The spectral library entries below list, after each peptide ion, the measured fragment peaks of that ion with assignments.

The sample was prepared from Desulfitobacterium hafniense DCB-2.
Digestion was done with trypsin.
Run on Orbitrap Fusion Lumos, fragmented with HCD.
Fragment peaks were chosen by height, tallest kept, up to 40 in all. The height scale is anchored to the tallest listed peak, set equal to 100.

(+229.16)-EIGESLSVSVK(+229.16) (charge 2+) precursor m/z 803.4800
178.248  4%
178.254  24%
188.160  6%
230.171  84% "cleaved tag"
230.178  4%
260.107  10%
331.219  12% "a1"
359.214  34% "b1"
376.277  55% "y1"
444.303  7% "a2"
447.315  5%
472.299  8% "b2"
475.345  6% "y2"
529.320  7% "b3"
544.367  100% "y3-H2O"
562.378  18% "y3"
569.261  5%
630.369  6% "a4"
658.363  15% "b4"
661.446  7% "y4"
704.398  28%
716.415  5%
745.395  17% "b5"
748.479  9% "y5"
794.472  5% "precursor-H2O(2+)"
830.484  5% "a6"
840.468  4% "b6-H2O"
858.480  9% "b6"
927.500  7% "b7-H2O"
945.510  15% "b7"
948.593  7% "y7"
1026.566  6% "b8-H2O"
1044.579  6% "b8"
1113.602  5% "b9-H2O"
1131.614  7% "b9"
1134.658  10% "y9"
1247.739  6% "y10"
1447.820  6%
1448.821  7%
1450.827  4%
Estimated confidence: 0.99

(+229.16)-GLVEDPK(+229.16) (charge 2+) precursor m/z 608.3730
120.045  2%
146.060  3%
173.150  3%
174.055  6%
175.119  4%
178.254  3%
186.153  4%
188.160  3%
199.087  3%
227.082  2%
230.171  38% "cleaved tag"
259.197  4% "a1"
287.192  17% "b1"
315.204  3%
318.214  5%
319.211  5%
372.282  15% "a2"
376.277  12% "y1"
400.277  22% "b2"
471.351  5% "a3"
473.330  100% "y2"
499.346  13% "b3"
534.269  5%
588.358  3% "y3"
600.394  4% "a4"
615.405  4%
628.389  13% "b4"
671.432  6%
717.401  3% "y4"
743.416  65% "b5"
777.355  5%
816.470  2% "y5"
848.392  9%
858.480  2%
885.489  3%
986.574  2%
1043.600  2%
1057.614  5%
1060.620  7%
1061.620  8%
Estimated confidence: 0.99

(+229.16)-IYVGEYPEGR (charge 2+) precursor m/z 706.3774
136.076  21% "immonium Y"
158.093  10% "y1-NH3"
175.119  16% "y1"
178.250  11%
186.153  6%
188.160  6%
199.108  11% "int PE-CO"
215.114  5% "y2-NH3"
227.103  15% "int PE"
230.171  100% "cleaved tag"
230.178  6%
232.141  38% "y2"
235.145  7%
284.125  6% "int PEG"
301.152  7%
315.260  27% "a1"
343.256  34% "b1"
376.277  9%
398.205  9%
441.211  24% "y4-NH3"
444.268  6%
458.237  16% "y4"
478.325  6% "a2"
506.320  33% "b2"
604.275  7% "y5-NH3"
605.389  16% "b3"
621.301  27% "y5"
662.410  17% "b4"
688.393  8%
763.457  17% "a5"
791.453  44% "b5"
807.365  15% "y7"
906.433  13% "y8"
926.521  9% "a6"
954.516  16% "b6"
1069.497  38% "y9"
1182.582  13%
1253.619  23%
1254.618  28%
1256.628  28%
Estimated confidence: 0.99

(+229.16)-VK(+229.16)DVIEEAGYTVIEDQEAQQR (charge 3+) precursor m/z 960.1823
136.076  21% "immonium Y"
158.093  9% "y1-NH3"
173.129  8% "int TV-CO"
175.119  20% "y1"
178.250  39%
178.256  29%
201.124  8% "int TV"
230.171  61% "cleaved tag"
373.136  8% "int EDQ"
376.277  29%
401.267  100% "b3(2+)"
450.801  33% "b4(2+)"
489.362  9%
493.346  10%
502.275  24% "y4"
507.343  27% "b5(2+)"
557.866  11%
571.865  29% "b6(2+)"
581.378  12%
622.388  15%
631.317  8% "y5"
636.387  47% "b7(2+)"
671.906  35% "b8(2+)"
700.415  38% "b9(2+)"
759.376  51% "y6"
767.949  15%
782.450  8%
801.526  26% "b3"
823.464  16% "b11-H2O(2+)"
874.404  28% "y7"
900.593  16% "b4"
1003.446  33% "y8"
1013.679  11% "b5"
1116.530  37% "y9"
1142.720  8% "b6"
1215.598  23% "y10"
1271.759  11% "b7"
1316.646  18% "y11"
1399.819  9% "b9"
1536.729  8% "y13"
Estimated confidence: 0.99

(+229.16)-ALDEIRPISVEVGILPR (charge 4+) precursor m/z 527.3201
102.055  11% "immonium E"
140.082  4%
143.118  15%
158.093  4% "y1-NH3"
175.120  20% "y1"
178.251  9%
183.114  4% "int IS-H2O"
183.150  6%
201.124  7% "int IS"
230.171  10% "cleaved tag"
255.146  39% "y2-NH3"
272.173  34% "y2"
301.209  8% "b1"
368.231  7% "y3-NH3"
385.257  37% "y3"
414.293  12% "b2"
464.279  12% "b6(2+)"
498.342  20% "y4"
529.321  21% "b3"
555.363  100% "y5"
555.851  6%
569.348  7% "b8(2+)"
590.869  4%
598.866  23%
603.858  30% "b9-H2O(2+)"
612.864  42% "b9(2+)"
648.400  49%
654.432  31% "y6"
658.364  21% "b4"
662.399  26% "b10(2+)"
712.922  40%
726.919  67% "b11(2+)"
727.421  71% "b11(2+)+i"
765.464  5% "y7-H2O"
767.479  5%
783.474  9% "y7"
804.964  9% "b13(2+)"
805.466  15% "b13(2+)+i"
910.522  12% "b6-NH3"
1267.707  5%
Estimated confidence: 0.99